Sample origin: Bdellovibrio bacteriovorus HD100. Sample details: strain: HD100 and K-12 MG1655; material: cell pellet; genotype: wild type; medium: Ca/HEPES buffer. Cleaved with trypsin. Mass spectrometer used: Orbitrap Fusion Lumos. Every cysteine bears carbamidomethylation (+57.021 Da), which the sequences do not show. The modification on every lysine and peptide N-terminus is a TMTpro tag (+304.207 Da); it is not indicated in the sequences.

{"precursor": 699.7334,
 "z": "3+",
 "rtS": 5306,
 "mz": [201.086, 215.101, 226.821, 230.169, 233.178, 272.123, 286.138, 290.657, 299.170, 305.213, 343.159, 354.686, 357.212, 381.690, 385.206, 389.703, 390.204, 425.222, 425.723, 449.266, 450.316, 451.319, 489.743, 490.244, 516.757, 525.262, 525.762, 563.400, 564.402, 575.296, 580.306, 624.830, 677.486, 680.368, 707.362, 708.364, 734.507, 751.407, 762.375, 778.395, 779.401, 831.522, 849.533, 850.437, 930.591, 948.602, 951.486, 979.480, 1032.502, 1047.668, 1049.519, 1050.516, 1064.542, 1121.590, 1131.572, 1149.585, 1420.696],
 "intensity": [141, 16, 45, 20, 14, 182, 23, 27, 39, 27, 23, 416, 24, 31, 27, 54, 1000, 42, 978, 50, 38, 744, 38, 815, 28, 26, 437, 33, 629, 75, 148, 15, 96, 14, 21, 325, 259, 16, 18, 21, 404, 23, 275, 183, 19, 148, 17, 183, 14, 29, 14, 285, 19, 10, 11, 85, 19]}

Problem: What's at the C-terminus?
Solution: K, lysine.

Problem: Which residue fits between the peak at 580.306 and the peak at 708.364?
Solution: The difference is 128.058, which corresponds to glutamine (Q), residue mass 128.059.

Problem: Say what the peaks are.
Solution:
y1	451.319
y2	564.402
y3	677.486
y4	734.507
y5	849.533
y6	948.602
y7	1047.668
b2	449.266
b3	580.306
b4	708.364
b5	779.401
b6	850.437
b7	979.480
b8	1050.516
b9	1149.585
b12	1420.696
y5-H2O	831.522
y6-H2O	930.591
b5-NH3	762.375
b8-H2O	1032.502
b9-H2O	1131.572
a4	680.368
a5	751.407
a7	951.486
a9	1121.590
int AE	201.086
int VD	215.101
int AAE	272.123
int DGL	286.138
int AAEA	343.159
int AVVD	385.206
whole tag	305.213

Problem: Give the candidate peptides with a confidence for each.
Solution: SGMQAAEAVVDGLIK
Estimated probability: 99%

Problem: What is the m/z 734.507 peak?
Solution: The ion y4 gives the peak at m/z 734.507; it corresponds to the last 4 residues (GLIK), charge 1+.

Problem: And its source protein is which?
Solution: Electron transfer flavoprotein-ubiquinone oxidoreductase (etf-QO, Q6MPB3), residues 363 to 377.

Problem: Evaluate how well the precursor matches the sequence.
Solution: Compared with the calculated m/z (699.7338), the error amounts to -0.6 ppm.